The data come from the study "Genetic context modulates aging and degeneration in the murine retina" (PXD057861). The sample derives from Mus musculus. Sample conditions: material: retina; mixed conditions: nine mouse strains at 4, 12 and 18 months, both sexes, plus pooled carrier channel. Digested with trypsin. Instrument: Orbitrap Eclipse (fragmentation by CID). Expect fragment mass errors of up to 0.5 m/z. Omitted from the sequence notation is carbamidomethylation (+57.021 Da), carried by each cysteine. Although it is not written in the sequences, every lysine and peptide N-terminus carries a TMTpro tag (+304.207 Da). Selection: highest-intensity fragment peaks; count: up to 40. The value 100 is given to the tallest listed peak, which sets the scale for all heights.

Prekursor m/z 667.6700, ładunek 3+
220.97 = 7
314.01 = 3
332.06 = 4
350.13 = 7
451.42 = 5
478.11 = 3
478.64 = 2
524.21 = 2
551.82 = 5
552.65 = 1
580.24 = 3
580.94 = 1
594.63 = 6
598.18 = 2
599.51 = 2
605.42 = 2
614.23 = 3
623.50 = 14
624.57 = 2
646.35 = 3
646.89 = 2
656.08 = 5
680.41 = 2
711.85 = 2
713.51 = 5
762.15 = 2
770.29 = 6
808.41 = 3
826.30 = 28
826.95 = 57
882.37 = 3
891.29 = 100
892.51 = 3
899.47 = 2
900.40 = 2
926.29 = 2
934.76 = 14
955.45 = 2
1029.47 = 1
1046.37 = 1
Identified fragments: {"220.97": "y2", "350.13": "y3", "899.47": "y8", "1046.37": "y9", "680.41": "b3", "808.41": "b4", "955.45": "b5", "580.24": "b7^2+", "826.30": "b11^2+", "891.29": "b12^2+", "934.76": "b13^2+", "332.06": "y3-H2O"}
Interpretation: LFDQFFGEHLLESD, 99%
Mods: only the fixed ones
Calculated mass: 1999.9852 Da
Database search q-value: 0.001
Species: Mus musculus
Neutral mass: 1999.988 Da
Peptide ends: one end was not made by the enzyme
Order not fixed by the main ion series: L1-D3, E8-L11